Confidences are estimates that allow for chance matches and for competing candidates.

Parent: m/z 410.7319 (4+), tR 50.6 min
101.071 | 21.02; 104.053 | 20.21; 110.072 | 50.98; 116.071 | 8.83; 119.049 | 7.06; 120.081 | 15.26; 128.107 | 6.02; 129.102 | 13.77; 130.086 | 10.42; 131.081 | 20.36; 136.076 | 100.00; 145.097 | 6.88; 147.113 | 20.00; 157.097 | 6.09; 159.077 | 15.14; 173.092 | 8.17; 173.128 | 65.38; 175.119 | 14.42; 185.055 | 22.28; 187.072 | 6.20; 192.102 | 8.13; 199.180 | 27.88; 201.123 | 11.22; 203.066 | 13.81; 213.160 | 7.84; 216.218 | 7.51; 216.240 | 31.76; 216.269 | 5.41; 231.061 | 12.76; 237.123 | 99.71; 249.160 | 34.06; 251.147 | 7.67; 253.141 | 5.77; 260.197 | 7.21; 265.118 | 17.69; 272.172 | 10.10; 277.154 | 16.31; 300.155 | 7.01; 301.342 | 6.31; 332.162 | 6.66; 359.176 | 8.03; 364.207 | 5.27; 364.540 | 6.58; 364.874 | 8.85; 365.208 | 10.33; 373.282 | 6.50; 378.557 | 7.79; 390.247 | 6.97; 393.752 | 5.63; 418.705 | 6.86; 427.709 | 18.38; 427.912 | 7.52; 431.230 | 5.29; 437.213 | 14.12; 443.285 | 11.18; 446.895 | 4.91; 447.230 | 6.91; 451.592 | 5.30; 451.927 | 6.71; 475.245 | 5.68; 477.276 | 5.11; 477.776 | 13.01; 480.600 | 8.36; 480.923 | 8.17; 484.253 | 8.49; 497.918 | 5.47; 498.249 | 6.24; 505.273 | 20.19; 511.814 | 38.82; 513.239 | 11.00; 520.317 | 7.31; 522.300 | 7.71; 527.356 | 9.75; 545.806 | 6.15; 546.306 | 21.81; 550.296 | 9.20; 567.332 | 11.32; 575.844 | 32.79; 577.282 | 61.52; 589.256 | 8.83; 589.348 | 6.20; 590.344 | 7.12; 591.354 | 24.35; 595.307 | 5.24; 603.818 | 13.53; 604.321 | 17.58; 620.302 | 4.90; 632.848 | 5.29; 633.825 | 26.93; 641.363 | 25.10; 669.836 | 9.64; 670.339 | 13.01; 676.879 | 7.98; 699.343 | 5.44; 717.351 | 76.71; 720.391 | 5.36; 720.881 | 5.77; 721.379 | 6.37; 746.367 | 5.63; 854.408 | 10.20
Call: TVSAMQHVLQRTIR (99%)
Mods: none
Precursor mass error: -0.2 ppm
Bond coverage: 9 of 13
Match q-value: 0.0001
Protein: Pyridoxal kinase (Pdxk, Q8K183)
Position in protein: 259-272
Protein's organism: Mus musculus
Neutral mass: 1638.898 Da
Matched peaks: 173.128 a2; 110.072 imm(H); 511.814 y8²⁺; 575.844 y9²⁺; 641.363 y10²⁺; 101.071 imm(Q); 104.053 imm(M); 427.709 b8²⁺; 175.119 y1; 567.332 y9-NH3²⁺; 201.123 b2; 443.285 y7²⁺; 854.408 b8; 484.253 b9²⁺; 480.600 y12³⁺; 676.879 y11²⁺; 427.912 y10³⁺; 418.705 b8-H2O²⁺; 451.927 y11³⁺ isotope; 475.245 b9-H2O²⁺; 393.752 y6²⁺; 720.391 y12²⁺; 451.592 y11³⁺; 632.848 y10-NH3²⁺
Probable co-eluting peptide: TYIIGELHPDDRSK (4+, m/z 411.71): 147.113 y1; 265.118 b2; 390.247 y3; 505.273 y4; 620.302 y5; 717.351 y6

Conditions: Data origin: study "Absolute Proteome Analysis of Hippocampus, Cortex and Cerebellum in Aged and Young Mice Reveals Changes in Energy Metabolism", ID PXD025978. The sample analysed here came from Mus musculus. Sample conditions: strain: C57BL/10J; extract: SDS lysate, MED FASP LysC and trypsin digest. The sample was digested using trypsin. Fragmentation: HCD; instrument: Q Exactive HF.